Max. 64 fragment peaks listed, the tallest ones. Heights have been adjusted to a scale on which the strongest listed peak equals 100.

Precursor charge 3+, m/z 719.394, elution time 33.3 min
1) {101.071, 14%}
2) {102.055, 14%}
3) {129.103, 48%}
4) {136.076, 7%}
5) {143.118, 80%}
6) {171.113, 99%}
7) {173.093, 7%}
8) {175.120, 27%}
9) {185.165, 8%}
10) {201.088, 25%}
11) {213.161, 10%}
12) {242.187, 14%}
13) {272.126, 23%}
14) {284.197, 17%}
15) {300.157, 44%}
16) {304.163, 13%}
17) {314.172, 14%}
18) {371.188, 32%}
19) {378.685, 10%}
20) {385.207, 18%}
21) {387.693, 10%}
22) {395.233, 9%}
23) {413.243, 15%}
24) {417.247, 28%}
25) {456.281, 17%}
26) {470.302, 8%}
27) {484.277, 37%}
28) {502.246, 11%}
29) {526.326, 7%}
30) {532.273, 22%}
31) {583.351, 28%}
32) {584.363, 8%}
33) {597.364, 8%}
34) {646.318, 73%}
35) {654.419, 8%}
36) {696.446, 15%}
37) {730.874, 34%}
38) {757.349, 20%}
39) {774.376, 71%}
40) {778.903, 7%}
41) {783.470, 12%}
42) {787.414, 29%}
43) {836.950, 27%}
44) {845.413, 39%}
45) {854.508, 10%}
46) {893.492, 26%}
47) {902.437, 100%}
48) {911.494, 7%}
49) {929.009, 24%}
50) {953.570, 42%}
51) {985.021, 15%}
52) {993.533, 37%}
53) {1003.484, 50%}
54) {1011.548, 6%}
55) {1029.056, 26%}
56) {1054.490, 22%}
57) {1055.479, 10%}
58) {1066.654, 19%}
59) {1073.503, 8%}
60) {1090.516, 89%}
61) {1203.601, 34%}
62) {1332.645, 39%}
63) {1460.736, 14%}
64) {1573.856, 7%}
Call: VAEALVLKEISTGAQNDLER
Assignment confidence: very strong
Mods: none | Formula: C92H158N26O33 | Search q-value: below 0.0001 | Observed mass: 2155.160 Da | Residues whose order the peaks leave open: none
What each peak is:
101.071 → imm. Q
102.055 → imm. E
143.118 → a2
171.113 → b2
173.093 → internal-AE-CO
175.120 → y1
185.165 → internal-LV-CO
201.088 → internal-AE
213.161 → internal-LV
242.187 → internal-LK
272.126 → internal-AEA
284.197 → internal-ALV
300.157 → b3
304.163 → y2
314.172 → internal-EAL
378.685 → y6-H2O++
385.207 → internal-AEAL
387.693 → y6++
413.243 → internal-EALV
417.247 → y3
456.281 → a5
470.302 → internal-VLKE
484.277 → b5
502.246 → y9++
532.273 → y4
583.351 → b6
646.318 → y5
730.874 → y13++
757.349 → y6-NH3
774.376 → y6
778.903 → y14-NH3++
787.414 → y14++
836.950 → y15++
845.413 → y7
893.492 → y16++
902.437 → y8
929.009 → y17++
953.570 → b9
985.021 → y18-NH3++
993.533 → y18++
1003.484 → y9
1029.056 → y19++
1066.654 → b10
1090.516 → y10
1203.601 → y11
1332.645 → y12
1460.736 → y13

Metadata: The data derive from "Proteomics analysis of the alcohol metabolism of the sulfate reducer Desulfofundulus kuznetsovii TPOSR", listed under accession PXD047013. The biological material was derived from Desulfofundulus sp. TPOSR. Conditions of this sample: strain: TPOSR (DSM 110707); genome: GCF_011393055.1; material: cells; treatment: lactate (20 mM) as electron donor; time: mid-exponential phase. The sample was digested using trypsin. Precursors were fragmented using HCD; instrument: Orbitrap Exploris 480.